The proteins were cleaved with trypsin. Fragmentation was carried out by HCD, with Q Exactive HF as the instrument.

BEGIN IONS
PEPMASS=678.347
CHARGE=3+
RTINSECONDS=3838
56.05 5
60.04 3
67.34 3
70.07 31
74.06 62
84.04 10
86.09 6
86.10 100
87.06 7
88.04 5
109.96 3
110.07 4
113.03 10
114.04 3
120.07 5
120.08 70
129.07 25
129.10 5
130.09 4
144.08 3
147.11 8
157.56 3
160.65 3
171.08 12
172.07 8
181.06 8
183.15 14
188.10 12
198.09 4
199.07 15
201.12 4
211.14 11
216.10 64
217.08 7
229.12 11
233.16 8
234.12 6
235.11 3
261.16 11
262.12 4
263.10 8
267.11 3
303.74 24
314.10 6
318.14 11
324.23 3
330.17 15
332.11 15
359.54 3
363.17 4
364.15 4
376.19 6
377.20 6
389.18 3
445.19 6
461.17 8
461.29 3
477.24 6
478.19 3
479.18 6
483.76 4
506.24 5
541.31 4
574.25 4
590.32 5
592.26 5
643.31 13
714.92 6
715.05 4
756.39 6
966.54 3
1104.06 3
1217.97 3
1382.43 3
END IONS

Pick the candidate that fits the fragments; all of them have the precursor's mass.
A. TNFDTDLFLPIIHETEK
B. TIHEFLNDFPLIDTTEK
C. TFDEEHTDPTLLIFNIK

The answer is TNFDTDLFLPIIHETEK, option A.

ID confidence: near certain, 99%
Ions assigned: {"70.07": "immonium P", "74.06": "y1^2", "84.04": "immonium E-H2O", "86.10": "immonium L/I", "87.06": "immonium N", "88.04": "immonium D", "110.07": "immonium H", "120.08": "immonium F", "129.10": "y1-H2O", "130.09": "y1-NH3", "147.11": "y1", "183.15": "int. LP-CO", "188.10": "a2", "198.09": "b2-H2O", "199.07": "b2-NH3", "201.12": "int. DL-CO", "211.14": "int. LP", "216.10": "b2", "217.08": "int. DT", "229.12": "int. DL", "233.16": "int. LF-CO", "234.12": "int. NF-CO", "235.11": "int. FD-CO", "261.16": "int. LF", "262.12": "int. NF", "263.10": "int. FD", "267.11": "int. HE", "314.10": "int. DTD-H2O", "324.23": "int. LPI", "330.17": "int. TDL", "332.11": "int. DTD", "363.17": "b3", "364.15": "int. FDT", "376.19": "int. DLF", "377.20": "y3", "461.17": "b4-NH3", "461.29": "int. PIIH", "477.24": "int. TDLF", "478.19": "b4", "479.18": "int. FDTD", "483.76": "y8^2", "506.24": "y4", "643.31": "y5", "756.39": "y6", "966.54": "y8"}